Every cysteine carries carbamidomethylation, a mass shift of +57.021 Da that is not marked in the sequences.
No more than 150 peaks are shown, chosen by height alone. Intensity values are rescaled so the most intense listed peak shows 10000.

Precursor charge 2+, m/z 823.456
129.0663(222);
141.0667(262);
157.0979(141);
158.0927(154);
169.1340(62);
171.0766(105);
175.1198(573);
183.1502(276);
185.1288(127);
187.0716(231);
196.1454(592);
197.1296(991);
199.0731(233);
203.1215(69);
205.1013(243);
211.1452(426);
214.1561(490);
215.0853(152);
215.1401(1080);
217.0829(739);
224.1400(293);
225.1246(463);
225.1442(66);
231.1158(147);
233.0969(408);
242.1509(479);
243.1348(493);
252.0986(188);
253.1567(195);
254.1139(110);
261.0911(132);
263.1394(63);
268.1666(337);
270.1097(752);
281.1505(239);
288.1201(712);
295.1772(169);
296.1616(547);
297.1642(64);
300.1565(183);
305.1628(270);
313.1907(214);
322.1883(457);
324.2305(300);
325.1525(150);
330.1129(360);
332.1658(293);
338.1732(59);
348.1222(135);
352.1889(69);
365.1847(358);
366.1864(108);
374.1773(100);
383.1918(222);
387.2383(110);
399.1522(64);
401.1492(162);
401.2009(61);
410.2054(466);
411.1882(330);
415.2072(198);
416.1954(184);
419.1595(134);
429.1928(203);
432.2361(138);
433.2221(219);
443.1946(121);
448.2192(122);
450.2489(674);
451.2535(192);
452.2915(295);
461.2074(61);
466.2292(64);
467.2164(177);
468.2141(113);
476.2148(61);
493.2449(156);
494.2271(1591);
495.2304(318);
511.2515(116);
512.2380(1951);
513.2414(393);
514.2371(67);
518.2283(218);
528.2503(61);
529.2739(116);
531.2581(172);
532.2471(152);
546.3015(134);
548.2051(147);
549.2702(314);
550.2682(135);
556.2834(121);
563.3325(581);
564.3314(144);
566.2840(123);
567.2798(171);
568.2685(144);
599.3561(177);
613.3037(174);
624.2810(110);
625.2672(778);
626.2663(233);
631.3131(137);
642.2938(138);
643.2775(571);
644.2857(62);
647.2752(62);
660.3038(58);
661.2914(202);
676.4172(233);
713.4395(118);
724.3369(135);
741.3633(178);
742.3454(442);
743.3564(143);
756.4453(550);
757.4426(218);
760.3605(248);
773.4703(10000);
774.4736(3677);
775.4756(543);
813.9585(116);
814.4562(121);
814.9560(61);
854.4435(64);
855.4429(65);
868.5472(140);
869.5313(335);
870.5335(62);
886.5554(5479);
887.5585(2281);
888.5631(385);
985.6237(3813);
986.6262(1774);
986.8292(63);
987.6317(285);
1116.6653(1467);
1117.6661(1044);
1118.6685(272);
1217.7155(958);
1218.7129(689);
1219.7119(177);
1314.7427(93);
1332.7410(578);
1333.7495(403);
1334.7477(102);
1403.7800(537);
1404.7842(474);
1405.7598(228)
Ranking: {"QLADTMVLPIIQFR selected as M+1": "very likely, 90%"}
PTMs: none; Matched intensity: 78%; Taxon: Homo sapiens; Stretches of unproven order: Q1-L2
Ions assigned: 158.0927 is y1-NH3; 175.1198 is y1; 183.1502 is internal-LP-CO; 185.1288 is internal-LA; 187.0716 is internal-AD; 199.0731 is internal-DT-H2O; 203.1215 is internal-MV-CO; 205.1013 is internal-TM-CO; 211.1452 is internal-LP; 214.1561 is a2; 215.0853 is internal-TM-H2O; 217.0829 is internal-DT; 224.1400 is b2-H2O; 225.1246 is b2-NH3; 225.1442 is b2-H2O M+1; 231.1158 is internal-MV; 233.0969 is internal-TM; 242.1509 is b2; 270.1097 is internal-ADT-H2O; 288.1201 is internal-ADT; 295.1772 is b3-H2O; 296.1616 is b3-NH3; 297.1642 is b3-NH3 M+1; 300.1565 is internal-LAD; 305.1628 is y2-NH3; 313.1907 is b3; 322.1883 is y2; 324.2305 is internal-LPI; 330.1129 is internal-DTM-H2O; 332.1658 is internal-TMV; 348.1222 is internal-DTM; 410.2054 is b4-H2O; 411.1882 is b4-NH3; 419.1595 is internal-ADTM; 432.2361 is y3-H2O; 433.2221 is y3-NH3; 450.2489 is y3; 451.2535 is y3 M+1; 452.2915 is internal-PIIQ; 511.2515 is b5-H2O; 512.2380 is b5-NH3; 513.2414 is b5-NH3 M+1; 546.3015 is y4-NH3; 563.3325 is y4; 564.3314 is y4 M+1; 599.3561 is internal-PIIQF; 642.2938 is b6-H2O; 643.2775 is b6-NH3; 644.2857 is b6-NH3 M+1; 660.3038 is b6; 676.4172 is y5; 741.3633 is b7-H2O; 742.3454 is b7-NH3; 756.4453 is y6-NH3; 757.4426 is y6-NH3 M+1; 773.4703 is y6; 774.4736 is y6 M+1; 775.4756 is y6 M+2; 813.9585 is precursor-H2O^2+; 814.4562 is precursor-H2O^2+ M+1; 814.9560 is precursor-H2O^2+ M+2; 854.4435 is b8-H2O; 855.4429 is b8-H2O M+1; 869.5313 is y7-NH3; 870.5335 is y7-NH3 M+1; 886.5554 is y7; 887.5585 is y7 M+1; 888.5631 is y7 M+2; 985.6237 is y8; 986.6262 is y8 M+1; 987.6317 is y8 M+2; 1116.6653 is y9; 1117.6661 is y9 M+1; 1118.6685 is y9 M+2; 1217.7155 is y10; 1218.7129 is y10 M+1; 1219.7119 is y10 M+2; 1332.7410 is y11; 1333.7495 is y11 M+1; 1334.7477 is y11 M+2; 1403.7800 is y12; 1404.7842 is y12 M+1

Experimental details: The sample comes from Homo sapiens. Digested with trypsin. The method of fragmentation was HCD.